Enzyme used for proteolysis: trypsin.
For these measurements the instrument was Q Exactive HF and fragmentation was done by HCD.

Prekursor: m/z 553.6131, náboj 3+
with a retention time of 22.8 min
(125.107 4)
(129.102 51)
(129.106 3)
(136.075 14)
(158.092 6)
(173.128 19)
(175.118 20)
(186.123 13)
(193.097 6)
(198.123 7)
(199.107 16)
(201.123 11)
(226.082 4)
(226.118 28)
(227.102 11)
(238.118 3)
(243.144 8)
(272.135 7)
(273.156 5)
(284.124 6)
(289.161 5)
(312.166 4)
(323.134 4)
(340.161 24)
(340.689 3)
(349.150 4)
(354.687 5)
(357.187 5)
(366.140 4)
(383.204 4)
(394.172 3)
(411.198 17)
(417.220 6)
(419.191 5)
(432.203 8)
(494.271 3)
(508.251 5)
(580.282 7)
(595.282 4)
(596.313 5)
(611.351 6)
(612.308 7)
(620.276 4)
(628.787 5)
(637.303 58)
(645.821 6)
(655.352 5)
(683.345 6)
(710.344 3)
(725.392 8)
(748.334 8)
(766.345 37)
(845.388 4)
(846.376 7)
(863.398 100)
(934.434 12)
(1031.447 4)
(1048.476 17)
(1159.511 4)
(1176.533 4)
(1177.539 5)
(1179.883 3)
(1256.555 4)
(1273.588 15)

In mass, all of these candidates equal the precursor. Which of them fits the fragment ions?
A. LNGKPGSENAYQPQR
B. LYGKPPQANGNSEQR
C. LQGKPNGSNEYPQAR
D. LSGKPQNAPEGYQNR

Candidate D.

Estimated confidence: 99%
Fragment ions:
- 863.398: y7
- 637.303: y5
- 766.345: y6
- 226.118: PQ internal
- 340.161: PQN internal
- 175.118: y1
- 173.128: a2
- 411.198: PQNA internal
- 1048.476: y9
- 199.107: PE-28 internal
- 1273.588: y11
- 136.075: immonium Y
- 186.123: GK internal
- 934.434: y8
- 201.123: b2
- 227.102: PE internal
- 432.203: y7^2+
- 748.334: y6-18
- 725.392: b7
- 580.282: y4
- 846.376: y7-17
- 198.123: PQ-28 internal
- 272.135: y2-17
- 417.220: y3
- 158.092: y1-17
- 611.351: b6
- 284.124: PEG internal
- 354.687: b7-17^2+
- 273.156: SGK internal
- 508.251: PQNAP internal
- 289.161: y2
- 628.787: y11-17^2+
- 1177.539: y10 iso1
- 349.150: GYQ internal
- 845.388: y7-18
- 620.276: y5-17
- 1176.533: y10
- 1031.447: y9-17
- 1159.511: y10-17
- 1256.555: y11-17